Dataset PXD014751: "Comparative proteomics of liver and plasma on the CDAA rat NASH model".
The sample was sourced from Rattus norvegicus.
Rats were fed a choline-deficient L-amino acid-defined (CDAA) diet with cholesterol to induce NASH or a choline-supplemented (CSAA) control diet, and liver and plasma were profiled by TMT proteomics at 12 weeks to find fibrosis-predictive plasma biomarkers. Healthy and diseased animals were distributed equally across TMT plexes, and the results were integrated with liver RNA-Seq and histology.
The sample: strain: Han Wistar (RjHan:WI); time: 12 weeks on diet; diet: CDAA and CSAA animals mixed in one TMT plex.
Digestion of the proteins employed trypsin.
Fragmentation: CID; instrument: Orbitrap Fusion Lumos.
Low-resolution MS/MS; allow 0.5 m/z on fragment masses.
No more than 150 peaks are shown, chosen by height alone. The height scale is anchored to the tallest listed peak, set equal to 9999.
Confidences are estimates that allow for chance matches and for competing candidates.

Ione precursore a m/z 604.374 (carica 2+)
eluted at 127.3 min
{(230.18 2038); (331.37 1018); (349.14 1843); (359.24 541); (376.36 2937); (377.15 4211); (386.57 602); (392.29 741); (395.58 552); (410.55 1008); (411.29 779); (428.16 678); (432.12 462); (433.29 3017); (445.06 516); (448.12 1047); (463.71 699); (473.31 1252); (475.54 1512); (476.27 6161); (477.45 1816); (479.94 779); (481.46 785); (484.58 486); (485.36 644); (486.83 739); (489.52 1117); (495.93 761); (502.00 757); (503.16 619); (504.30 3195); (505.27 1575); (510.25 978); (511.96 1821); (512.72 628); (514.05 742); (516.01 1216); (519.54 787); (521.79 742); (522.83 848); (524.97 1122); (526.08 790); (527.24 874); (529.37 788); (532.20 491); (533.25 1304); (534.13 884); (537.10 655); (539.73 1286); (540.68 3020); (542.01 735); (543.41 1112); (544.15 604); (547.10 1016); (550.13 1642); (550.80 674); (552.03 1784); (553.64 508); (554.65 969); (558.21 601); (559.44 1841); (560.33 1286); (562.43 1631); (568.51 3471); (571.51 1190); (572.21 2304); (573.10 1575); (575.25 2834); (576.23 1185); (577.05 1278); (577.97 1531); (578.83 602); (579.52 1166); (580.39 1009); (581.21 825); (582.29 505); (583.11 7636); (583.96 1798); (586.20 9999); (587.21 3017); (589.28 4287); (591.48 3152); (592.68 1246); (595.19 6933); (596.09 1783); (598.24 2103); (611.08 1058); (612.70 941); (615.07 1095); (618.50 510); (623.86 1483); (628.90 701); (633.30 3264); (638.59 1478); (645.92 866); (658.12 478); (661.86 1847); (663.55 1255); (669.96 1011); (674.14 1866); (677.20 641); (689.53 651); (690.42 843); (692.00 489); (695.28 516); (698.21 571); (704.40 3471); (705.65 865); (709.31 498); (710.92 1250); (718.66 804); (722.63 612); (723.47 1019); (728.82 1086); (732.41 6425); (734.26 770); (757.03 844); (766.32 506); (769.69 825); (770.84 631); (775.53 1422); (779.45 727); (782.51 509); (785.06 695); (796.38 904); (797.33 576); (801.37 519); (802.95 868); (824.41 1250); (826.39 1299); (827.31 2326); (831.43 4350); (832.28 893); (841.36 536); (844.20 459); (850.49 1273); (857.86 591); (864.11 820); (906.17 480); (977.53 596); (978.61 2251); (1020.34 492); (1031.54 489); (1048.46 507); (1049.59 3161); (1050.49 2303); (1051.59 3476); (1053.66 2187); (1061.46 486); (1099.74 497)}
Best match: (+229.16)-FVVEAGK(+229.16)
Assignment confidence: near certain
Other possibilities: none found
PTMs: a TMT 6/10/11-plex tag on the N-terminus and a TMT 6/10/11-plex tag on K7; Chemical formula: C51[13C]8H96N10[15N]2O14; Matched intensity: 24%; Cleavages seen: 6 of 6; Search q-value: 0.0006; Measured neutral mass: 1206.733 Da; Stretches of unproven order: none
Fragment annotation: 376.36 (y1) | 433.29 (y2) | 504.30 (y3) | 633.30 (y4) | 732.41 (y5) | 831.43 (y6) | 377.15 (b1) | 476.27 (b2) | 575.25 (b3) | 704.40 (b4) | 359.24 (y1-NH3) | 349.14 (a1) | 595.19 (parent-H2O²⁺) | 477.45 (b2 isotope) | 576.23 (b3 isotope) | 832.28 (y6 isotope)